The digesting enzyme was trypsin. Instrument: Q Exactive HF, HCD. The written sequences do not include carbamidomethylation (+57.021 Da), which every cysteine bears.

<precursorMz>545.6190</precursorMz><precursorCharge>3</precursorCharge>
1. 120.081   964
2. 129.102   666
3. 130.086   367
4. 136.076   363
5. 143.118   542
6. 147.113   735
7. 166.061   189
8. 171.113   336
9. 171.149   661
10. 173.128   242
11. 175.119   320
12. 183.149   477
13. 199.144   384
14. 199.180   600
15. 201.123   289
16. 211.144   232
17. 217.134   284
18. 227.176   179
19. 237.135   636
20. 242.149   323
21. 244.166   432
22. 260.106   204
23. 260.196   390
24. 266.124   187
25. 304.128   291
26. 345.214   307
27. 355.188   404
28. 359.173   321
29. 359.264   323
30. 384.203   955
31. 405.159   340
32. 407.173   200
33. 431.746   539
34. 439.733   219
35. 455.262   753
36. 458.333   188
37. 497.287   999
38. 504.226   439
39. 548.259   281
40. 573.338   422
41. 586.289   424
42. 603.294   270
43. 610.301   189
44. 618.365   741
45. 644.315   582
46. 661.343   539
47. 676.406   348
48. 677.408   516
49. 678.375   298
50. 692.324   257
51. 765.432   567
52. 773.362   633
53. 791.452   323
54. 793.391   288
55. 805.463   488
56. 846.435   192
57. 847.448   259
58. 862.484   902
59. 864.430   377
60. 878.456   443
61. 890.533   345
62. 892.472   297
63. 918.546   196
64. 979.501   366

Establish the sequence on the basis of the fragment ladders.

The uncharged mass of the precursor at m/z 545.6190 (3+) is 1633.835 Da.

y ladder from the C-terminus, baseline water + proton = 19.018:
y1 147.113: +128.095 = K
y2 260.196: +113.083 = L/I
y3 359.264: +99.068 = V
y4 458.333: +99.069 = V
y5 618.365: +160.032 = C(+57.02)
y6 765.432: +147.067 = F
y7 862.484: +97.052 = P
MH+ exceeds the last y ion by 772.36, corresponding to a gap that this step does not resolve

Stepping through the b ions from the N-terminus, beginning from a proton (1.007):
b2 237.135: +236.128 = possibly H + V (order not shown)
b3 384.203: +147.068 = F
b4 497.287: +113.084 = L/I
b5 644.315: +147.028 = M(+15.99)
b6 773.362: +129.047 = E

That gives <gap 236.128>FLM[Oxidation]EPFCVVLK; these steps do not settle the rest. L stands for leucine or isoleucine, which have the same mass.

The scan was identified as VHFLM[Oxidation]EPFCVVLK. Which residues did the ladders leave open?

- VH: calculated 236.127, observed 236.128
The whole peptide comes to 1633.836 Da, against 1633.835 measured.

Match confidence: secure, 99%
Ions assigned: immonium F at 120.081, y1-H2O at 129.102, y1-NH3 at 130.086, y1 at 147.113, b2 at 237.135, y2 at 260.196, internal CVV at 359.173, y3 at 359.264, b3 at 384.203, internal PFC at 405.159, internal FCV at 407.173, y7++ at 431.746, y4 at 458.333, b4 at 497.287, internal PFCV at 504.226, internal PFCVV at 603.294, y5 at 618.365, b5 at 644.315, y6 at 765.432, b6 at 773.362, y7 at 862.484